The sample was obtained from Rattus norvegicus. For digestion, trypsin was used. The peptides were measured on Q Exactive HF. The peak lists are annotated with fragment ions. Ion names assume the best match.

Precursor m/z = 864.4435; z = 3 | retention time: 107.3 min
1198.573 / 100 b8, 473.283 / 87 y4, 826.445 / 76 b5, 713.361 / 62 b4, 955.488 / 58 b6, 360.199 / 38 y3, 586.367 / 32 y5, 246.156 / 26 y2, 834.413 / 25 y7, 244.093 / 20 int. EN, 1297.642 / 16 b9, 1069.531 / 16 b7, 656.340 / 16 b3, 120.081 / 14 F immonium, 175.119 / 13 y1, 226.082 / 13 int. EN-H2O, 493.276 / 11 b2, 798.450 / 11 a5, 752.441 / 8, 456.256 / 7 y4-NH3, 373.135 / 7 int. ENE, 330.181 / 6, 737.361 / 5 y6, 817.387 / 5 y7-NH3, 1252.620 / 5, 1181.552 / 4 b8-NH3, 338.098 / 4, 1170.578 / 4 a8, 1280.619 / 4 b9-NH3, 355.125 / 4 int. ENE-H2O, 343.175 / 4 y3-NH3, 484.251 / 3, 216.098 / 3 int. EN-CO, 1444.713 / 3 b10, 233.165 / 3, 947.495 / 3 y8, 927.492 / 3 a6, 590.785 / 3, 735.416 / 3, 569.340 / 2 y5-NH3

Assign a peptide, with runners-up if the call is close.
[TMTpro]-GMYGIENEVFLSLPC[Trioxidation]ILNAR - 90%

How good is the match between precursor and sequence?
-0.4 ppm, based on a calculated m/z of 864.4438.

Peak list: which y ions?
y1, y2, y3, y4, y5, y6, y7 and y8.

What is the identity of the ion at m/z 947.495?
The peak at m/z 947.495 is the ion y8, which here means the last 8 residues (LPCILNAR), charge 1+.

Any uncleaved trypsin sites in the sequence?
None present.